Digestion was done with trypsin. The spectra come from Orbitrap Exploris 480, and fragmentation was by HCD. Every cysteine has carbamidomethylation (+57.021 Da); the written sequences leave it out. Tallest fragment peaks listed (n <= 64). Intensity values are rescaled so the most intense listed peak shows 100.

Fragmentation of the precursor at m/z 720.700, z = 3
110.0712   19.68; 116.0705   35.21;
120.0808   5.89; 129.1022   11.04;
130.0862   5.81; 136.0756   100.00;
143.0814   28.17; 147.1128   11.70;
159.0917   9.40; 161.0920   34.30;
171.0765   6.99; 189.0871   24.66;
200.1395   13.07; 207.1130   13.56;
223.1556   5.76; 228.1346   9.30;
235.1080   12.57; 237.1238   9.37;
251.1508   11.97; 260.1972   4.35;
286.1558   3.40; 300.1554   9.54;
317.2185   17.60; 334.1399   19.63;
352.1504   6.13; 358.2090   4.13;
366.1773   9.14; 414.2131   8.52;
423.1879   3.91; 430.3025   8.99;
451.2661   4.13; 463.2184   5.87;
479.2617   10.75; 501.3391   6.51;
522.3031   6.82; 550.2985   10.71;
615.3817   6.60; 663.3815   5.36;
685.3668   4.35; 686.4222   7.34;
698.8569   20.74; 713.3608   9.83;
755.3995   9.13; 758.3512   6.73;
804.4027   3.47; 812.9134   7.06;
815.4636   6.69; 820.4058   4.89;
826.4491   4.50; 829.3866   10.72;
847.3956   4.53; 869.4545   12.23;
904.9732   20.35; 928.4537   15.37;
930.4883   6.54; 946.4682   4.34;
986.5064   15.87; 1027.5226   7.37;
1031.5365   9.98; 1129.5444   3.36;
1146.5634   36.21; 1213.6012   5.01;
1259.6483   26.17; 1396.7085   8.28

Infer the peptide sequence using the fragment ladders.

From precursor m/z 720.700 and charge 3+, the neutral mass comes to 2159.078 Da.

Beginning at water plus a proton (19.018), read the y ions from the C-terminus:
y1 147.1128: +128.0950 = K
y2 260.1972: +113.0844 = L/I
y3 317.2185: +57.0213 = G
y4 430.3025: +113.0840 = L/I
y5 501.3391: +71.0366 = A
y6 615.3817: +114.0426 = N
y7 686.4222: +71.0405 = A
y8 815.4636: +129.0414 = E
y9 930.4883: +115.0247 = D
y10 1031.5365: +101.0482 = T
y11 1146.5634: +115.0269 = D
y12 1259.6483: +113.0849 = L/I
y13 1396.7085: +137.0602 = H
Remaining mass between the last y ion and MH+: 763.38 = residues left unassigned

For the b series, read from the N-terminus and start from a proton (1.007):
b2 189.0871: +188.0798 = a gap consistent with G + M, or S + T
b3 352.1504: +163.0633 = Y
b4 423.1879: +71.0375 = A
b 1129.5444: +706.3565 = residues left unassigned

Across the two ladders, b 423.1879 to the complement of y 1396.7085: 341.20 = residues left unassigned

What the steps support is <188.0798>YA<341.20>HLDTDEANALGLK; they leave the rest open. Leu and Ile weigh the same, so both are written L.

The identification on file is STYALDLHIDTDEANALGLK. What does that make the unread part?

ST weighs 188.080, for the gap of 188.0798.
LDL weighs 341.195, for the gap of 341.20.
Total: 2159.075 Da calculated, 2159.078 Da from the precursor.

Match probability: 99%
Fragment ions: 110.0712 (immonium H), 129.1022 (y1-H2O), 130.0862 (y1-NH3), 136.0756 (immonium Y), 147.1128 (y1), 161.0920 (a2), 171.0765 (b2-H2O), 189.0871 (b2), 207.1130 (internal YA-CO), 223.1556 (internal LH-CO), 235.1080 (internal YA), 251.1508 (internal LH), 260.1972 (y2), 300.1554 (internal ALD), 317.2185 (y3), 334.1399 (b3-H2O), 352.1504 (b3), 366.1773 (internal DLH), 423.1879 (b4), 430.3025 (y4), 463.2184 (internal YALD), 479.2617 (internal LDLH), 501.3391 (y5), 615.3817 (y6), 686.4222 (y7), 698.8569 (y13²⁺), 755.3995 (y14²⁺), 804.4027 (y15-NH3²⁺), 812.9134 (y15²⁺), 815.4636 (y8), 869.4545 (y16²⁺), 904.9732 (y17²⁺), 930.4883 (y9), 986.5064 (y18²⁺), 1031.5365 (y10), 1129.5444 (b10), 1146.5634 (y11), 1259.6483 (y12), 1396.7085 (y13)